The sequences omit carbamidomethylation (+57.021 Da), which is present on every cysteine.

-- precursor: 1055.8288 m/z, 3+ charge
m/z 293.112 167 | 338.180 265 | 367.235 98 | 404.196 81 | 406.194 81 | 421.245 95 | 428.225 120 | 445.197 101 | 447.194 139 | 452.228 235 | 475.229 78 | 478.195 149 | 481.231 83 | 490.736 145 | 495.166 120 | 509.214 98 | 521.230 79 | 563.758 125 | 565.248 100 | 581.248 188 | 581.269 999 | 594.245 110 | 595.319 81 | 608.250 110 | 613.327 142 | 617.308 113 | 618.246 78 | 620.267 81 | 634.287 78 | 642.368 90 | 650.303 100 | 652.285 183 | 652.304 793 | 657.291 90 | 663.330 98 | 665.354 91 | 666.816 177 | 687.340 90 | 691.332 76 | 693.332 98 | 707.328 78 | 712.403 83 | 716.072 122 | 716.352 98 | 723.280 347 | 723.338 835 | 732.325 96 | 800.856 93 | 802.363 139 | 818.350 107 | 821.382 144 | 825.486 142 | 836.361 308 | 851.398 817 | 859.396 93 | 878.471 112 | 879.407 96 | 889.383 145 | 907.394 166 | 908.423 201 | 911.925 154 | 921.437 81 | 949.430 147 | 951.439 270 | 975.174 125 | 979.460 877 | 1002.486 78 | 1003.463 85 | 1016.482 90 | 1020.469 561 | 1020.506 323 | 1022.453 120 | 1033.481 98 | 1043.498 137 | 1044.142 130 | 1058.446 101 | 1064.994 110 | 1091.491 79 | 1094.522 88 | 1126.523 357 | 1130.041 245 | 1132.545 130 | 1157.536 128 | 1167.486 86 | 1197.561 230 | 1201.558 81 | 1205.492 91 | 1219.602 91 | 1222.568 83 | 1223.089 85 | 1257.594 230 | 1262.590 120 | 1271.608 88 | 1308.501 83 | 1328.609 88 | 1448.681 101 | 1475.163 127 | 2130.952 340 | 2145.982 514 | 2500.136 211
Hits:
* SIEDYDLAINQSVVYEEAFQQAAENYR (prob. 0.99)
PTMs: none
Calculated mass: 3164.4575 Da
Bond coverage: 18 of 26
Source protein: Outer membrane protein TolC (SAMN05444388_102476, A0A1M5JCZ8)
Protein's organism: Flavobacterium johnsoniae
Observed mass: 3164.465 Da
Residues whose order the peaks leave open: S1-D4, S12-V13, V14-E17, Y26-R27
Identified fragments: 581.27: y4; 979.46: y8; 723.34: y6; 851.40: y7; 652.30: y5; 2145.98: y18; 1126.52: y9; 723.28: b6; 1020.51: b9; 836.36: b7; 338.18: y2; 1130.04: y19 2+; 452.23: y3; 1197.56: y10; 293.11: int YE; 907.39: b8; 478.20: int AENY; 889.38: b8-H2O; 563.76: y9 2+; 1262.59: b11; 608.25: b5; 1064.99: y18-NH3 2+; 818.35: b7-H2O; 445.20: b4; 1448.68: b13; 879.41: a8; 800.86: y13-H2O 2+; 859.40: y14 2+; 1016.48: y17 2+; 481.23: y8-H2O 2+; 475.23: int AFQQ; 634.29: y5-H2O; 1002.49: b9-H2O

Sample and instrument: Sample species: Flavobacterium johnsoniae. Sample details: medium: CYE medium. Digestion was done with trypsin. These spectra were measured on timsTOF Pro.